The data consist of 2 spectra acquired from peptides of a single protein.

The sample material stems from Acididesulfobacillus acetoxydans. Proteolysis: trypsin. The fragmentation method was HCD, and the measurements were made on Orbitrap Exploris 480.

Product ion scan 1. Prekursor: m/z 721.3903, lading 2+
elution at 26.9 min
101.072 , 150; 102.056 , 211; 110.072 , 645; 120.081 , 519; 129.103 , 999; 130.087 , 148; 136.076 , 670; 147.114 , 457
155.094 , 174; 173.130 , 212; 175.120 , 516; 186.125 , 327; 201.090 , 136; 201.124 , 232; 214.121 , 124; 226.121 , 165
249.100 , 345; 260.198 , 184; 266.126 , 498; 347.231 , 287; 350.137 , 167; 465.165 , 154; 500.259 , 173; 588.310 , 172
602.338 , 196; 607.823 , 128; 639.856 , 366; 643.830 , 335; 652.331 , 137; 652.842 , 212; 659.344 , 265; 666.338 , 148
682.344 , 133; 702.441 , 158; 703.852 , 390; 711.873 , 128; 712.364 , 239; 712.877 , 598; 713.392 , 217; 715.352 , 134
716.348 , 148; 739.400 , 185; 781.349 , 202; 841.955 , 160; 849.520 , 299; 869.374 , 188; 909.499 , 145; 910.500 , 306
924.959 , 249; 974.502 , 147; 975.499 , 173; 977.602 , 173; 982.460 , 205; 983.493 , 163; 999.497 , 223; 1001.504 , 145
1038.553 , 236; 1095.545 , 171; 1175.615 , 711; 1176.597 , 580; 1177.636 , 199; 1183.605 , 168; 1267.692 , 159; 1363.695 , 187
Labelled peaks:
129.103  y(1)-H2O
136.076  Y immonium
712.877  p-NH3^2
120.081  F immonium
147.114  y(1)
639.856  y(11)^2
849.520  y(7)
347.231  y(3)
102.056  E immonium
982.460  b(8)
602.338  y(10)-H2O^2
869.374  b(7)
260.198  y(2)
977.602  y(8)
1095.545  b(9)
350.137  b(3)
702.441  y(6)
465.165  b(4)
130.087  y(1)-NH3
Rank 1: YGEDKFEIISLK (prob. 0.99)

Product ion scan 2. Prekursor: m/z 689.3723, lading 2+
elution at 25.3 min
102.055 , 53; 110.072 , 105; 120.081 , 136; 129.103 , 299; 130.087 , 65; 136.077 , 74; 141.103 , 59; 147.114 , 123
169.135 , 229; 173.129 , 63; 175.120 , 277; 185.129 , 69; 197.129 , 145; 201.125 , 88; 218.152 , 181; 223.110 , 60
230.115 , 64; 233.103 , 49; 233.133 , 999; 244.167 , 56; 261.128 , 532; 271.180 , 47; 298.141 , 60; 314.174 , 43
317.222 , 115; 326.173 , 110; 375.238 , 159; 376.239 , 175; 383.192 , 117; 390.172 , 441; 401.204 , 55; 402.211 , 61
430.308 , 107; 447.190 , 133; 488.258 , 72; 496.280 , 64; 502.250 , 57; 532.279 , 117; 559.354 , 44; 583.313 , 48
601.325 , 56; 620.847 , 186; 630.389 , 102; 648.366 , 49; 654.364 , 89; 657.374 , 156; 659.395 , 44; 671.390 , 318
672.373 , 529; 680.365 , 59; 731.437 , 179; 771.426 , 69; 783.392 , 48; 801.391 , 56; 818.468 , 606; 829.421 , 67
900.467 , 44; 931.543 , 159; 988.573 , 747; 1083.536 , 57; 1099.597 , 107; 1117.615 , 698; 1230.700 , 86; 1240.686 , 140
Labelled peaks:
233.133  a(2)
988.573  y(10)
1117.615  y(11)
818.468  y(8)
261.128  b(2)
390.172  b(3)
129.103  y(1)-H2O
218.152  y(2)
731.437  y(7)
931.543  y(9)
657.374  p-CH4SO^2
197.129  b(2)-CH4SO
447.190  b(4)
147.114  y(1)
383.192  b(4)-CH4SO
317.222  y(3)
326.173  b(3)-CH4SO
430.308  y(4)
1099.597  y(11)-H2O
630.389  y(6)
201.125  y(2)-NH3
1230.700  y(12)
130.087  y(1)-NH3
496.280  b(5)-CH4SO
680.365  p-H2O^2
801.391  b(8)-H2O
102.055  E immonium
583.313  b(6)-CH4SO
559.354  y(5)
314.174  AEL internal
Rank 1: M(+15.99)LEGLSTAELVAK (prob. 0.99)

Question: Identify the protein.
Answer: Acetylornithine aminotransferase (argD, A0A8S0W224).

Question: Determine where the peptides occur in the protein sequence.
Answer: MLEGLSTAELVAK (1-13), YGEDKFEIISLK (128-139).

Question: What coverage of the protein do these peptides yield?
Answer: 25 of 402 residues covered (6%).